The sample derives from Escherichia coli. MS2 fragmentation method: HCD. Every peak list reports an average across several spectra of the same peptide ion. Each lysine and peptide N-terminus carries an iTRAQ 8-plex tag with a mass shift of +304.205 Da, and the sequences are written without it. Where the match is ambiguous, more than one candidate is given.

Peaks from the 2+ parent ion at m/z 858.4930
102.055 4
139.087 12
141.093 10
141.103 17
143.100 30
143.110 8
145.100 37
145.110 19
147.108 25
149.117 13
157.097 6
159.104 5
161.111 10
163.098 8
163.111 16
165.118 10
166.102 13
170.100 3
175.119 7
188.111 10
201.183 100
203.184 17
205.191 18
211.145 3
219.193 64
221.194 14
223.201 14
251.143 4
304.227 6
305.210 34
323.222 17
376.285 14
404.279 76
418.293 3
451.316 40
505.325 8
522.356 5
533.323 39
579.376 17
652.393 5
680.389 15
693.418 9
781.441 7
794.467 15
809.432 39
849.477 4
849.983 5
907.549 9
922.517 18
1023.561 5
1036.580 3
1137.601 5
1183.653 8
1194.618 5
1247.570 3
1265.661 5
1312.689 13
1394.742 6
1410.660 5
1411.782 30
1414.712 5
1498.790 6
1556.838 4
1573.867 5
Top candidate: VEFEITNGAK [very high]
PTMs: only the fixed ones; Cleavages seen: 9 of 9; From protein: Cold shock-like protein CspE (cspE, P0A972); Species: Escherichia coli; Order not shown by the fragments: none
Fragment annotation:
404.279 b1
451.316 y1
533.323 b2
809.432 b4
305.210 whole tag
922.517 b5
579.376 y3
680.389 b3
794.467 y5
376.285 a1
1312.689 y9
907.549 y6
693.418 y4
505.325 a2
1183.653 y8
781.441 a4
522.356 y2
849.983 precursor-NH3++
1194.618 b8
1265.661 b9
652.393 a3
1023.561 b6
1137.601 b7
849.477 precursor-H2O++
102.055 immonium E
1036.580 y7